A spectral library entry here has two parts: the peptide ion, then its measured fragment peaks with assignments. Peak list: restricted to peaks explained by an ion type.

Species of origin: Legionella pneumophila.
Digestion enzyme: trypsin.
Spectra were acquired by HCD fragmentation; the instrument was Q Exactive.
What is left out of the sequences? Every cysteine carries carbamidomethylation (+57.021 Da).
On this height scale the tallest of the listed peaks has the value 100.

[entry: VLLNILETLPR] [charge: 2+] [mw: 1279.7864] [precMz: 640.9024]
# m/z, Abund, Ion
185.165, 70, a2+
199.181, 7, int LL-CO
200.139, 10, int LN-CO
213.160, 74, b2+
227.175, 5, int LL
228.134, 35, int LN
255.145, 7, y2-NH3+
272.172, 21, y2+
326.244, 8, b3+
341.218, 21, int LLN
385.256, 9, y3+
423.260, 7, b4-NH3+
440.287, 18, b4+
454.302, 7, int LLNI
486.304, 25, y4+
525.376, 4, a5+
536.344, 5, b5-NH3+
553.371, 7, b5+
597.336, 4, y5-H2O+
615.346, 44, y5+
728.431, 100, y6+
841.515, 35, y7+
938.530, 5, y8-NH3+
955.558, 68, y8+
1051.615, 4, y9-NH3+
1068.642, 55, y9+
1181.728, 4, y10+
Match confidence: 99%

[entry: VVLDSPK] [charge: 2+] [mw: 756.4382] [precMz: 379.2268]
# m/z, Abund, Ion
129.102, 14, y1-H2O+
130.087, 7, y1-NH3+
147.113, 15, y1+
171.149, 95, a2+
199.144, 25, b2+
226.155, 7, y2-H2O+
244.166, 37, y2+
331.198, 27, y3+
446.225, 14, y4+
541.299, 10, y5-H2O+
559.309, 100, y5+
658.378, 31, y6+
Match confidence: 99%

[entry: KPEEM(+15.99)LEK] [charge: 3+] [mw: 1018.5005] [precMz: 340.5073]
# m/z, Abund, Ion
102.055, 31, immonium E
129.102, 99, y1-H2O+
130.086, 62, y1-NH3+
147.113, 100, y1+
199.108, 19, int PE-CO
209.128, 34, b2-NH3+
215.139, 13, int LE-CO
226.155, 76, b2+
227.103, 23, int PE
243.134, 9, int LE
258.145, 74, y2-H2O+
276.155, 35, y2+
319.176, 9, p-CH4SO+++
337.187, 27, b3-H2O+
355.197, 20, b3+
356.145, 20, int PEE
389.239, 60, y3+
466.230, 20, b4-H2O+
467.214, 9, b4-NH3+
484.240, 56, b4+
567.277, 11, b5-CH4SO+
601.319, 9, y5-CH4SO+
631.276, 10, b5+
730.362, 27, y6-CH4SO+
Match confidence: 99%

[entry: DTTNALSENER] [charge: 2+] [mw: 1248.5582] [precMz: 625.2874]
# m/z, Abund, Ion
175.119, 12, y1+
186.087, 4, int NA
189.087, 23, a2+
199.071, 17, b2-H2O+
216.098, 16, int TN
217.082, 18, b2+
287.135, 15, y2-NH3+
300.119, 21, b3-H2O+
304.162, 6, y2+
414.162, 6, b4-H2O+
415.146, 4, b4-NH3+
418.205, 14, y3+
432.173, 4, b4+
485.199, 5, b5-H2O+
486.184, 8, b5-NH3+
503.210, 23, b5+
547.247, 17, y4+
634.280, 100, y5+
729.353, 5, y6-H2O+
747.364, 83, y6+
818.401, 44, y7+
915.417, 7, y8-NH3+
932.444, 35, y8+
1016.466, 7, y9-NH3+
1033.492, 14, y9+
Match confidence: 99%